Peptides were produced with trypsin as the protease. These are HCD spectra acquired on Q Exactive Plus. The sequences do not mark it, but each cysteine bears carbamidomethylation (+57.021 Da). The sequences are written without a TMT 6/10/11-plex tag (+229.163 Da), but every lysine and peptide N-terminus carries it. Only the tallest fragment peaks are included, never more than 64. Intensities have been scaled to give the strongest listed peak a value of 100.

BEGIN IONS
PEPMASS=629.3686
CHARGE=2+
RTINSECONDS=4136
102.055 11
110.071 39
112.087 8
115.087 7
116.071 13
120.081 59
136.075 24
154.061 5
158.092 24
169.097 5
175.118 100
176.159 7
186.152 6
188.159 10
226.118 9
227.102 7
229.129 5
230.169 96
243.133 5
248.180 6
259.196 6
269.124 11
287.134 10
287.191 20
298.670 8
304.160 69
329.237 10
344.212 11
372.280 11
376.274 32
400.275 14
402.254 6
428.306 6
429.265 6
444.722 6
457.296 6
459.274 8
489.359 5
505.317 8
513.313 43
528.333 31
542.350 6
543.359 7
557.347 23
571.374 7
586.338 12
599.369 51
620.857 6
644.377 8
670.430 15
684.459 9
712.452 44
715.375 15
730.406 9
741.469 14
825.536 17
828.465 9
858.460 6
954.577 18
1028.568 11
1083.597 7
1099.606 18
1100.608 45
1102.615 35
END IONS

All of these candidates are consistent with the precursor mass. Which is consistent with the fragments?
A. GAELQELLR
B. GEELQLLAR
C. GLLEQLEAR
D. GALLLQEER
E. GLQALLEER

Choice E, GLQALLEER. Ion matches (b and y): 2 for A, 2 for B, 4 for C, 5 for D and 11 for E.

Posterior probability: 0.99
Peak identities: {"y1": 175.118, "whole tag": 230.169, "y2": 304.160, "b4": 599.369, "b5": 712.452, "b3": 528.333, "y1-17": 158.092, "b1": 287.191, "b7": 954.577, "b6": 825.536, "b2": 400.275, "a2": 372.280, "immonium E": 102.055, "y2-17": 287.134, "y6": 730.406, "a5": 684.459, "immonium R-17": 112.087, "a4": 571.374, "prec-17^2": 620.857, "y7": 858.460, "a1": 259.196}